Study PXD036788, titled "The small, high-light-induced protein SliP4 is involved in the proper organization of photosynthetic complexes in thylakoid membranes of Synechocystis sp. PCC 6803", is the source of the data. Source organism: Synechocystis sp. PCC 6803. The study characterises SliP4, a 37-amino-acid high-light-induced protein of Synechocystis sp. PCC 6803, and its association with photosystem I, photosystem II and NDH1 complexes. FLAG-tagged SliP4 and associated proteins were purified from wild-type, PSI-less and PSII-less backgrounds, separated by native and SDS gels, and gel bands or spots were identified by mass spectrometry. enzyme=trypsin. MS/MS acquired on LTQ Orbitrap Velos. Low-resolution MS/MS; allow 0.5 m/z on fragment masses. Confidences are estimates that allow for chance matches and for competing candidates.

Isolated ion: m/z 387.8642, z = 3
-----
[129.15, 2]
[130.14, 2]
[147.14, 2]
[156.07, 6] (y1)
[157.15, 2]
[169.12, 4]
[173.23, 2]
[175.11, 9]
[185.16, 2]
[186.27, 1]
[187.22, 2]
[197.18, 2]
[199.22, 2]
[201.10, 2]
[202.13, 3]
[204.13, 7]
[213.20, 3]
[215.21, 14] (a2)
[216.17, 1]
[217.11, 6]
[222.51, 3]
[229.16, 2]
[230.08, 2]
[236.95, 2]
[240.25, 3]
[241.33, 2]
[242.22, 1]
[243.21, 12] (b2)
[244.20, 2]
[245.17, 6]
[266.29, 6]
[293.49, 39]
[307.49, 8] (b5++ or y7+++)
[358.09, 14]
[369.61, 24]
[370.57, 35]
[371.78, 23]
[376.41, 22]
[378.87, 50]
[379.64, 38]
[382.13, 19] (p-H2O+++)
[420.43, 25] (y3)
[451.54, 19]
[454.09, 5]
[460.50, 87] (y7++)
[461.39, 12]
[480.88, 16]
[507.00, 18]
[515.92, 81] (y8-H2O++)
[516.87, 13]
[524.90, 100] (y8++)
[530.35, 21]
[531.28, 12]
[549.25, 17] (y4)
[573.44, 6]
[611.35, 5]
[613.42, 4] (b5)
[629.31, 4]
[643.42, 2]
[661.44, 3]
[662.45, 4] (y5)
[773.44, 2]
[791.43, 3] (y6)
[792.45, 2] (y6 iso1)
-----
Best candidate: LEKEIETYH
Conf.: secure, 99%
Formula: C52H80N12O18
Calculated mass: 1160.5714 Da
Intensity explained: 45%
Bonds covered: 7 of 8
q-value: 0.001
Taxon: Homo sapiens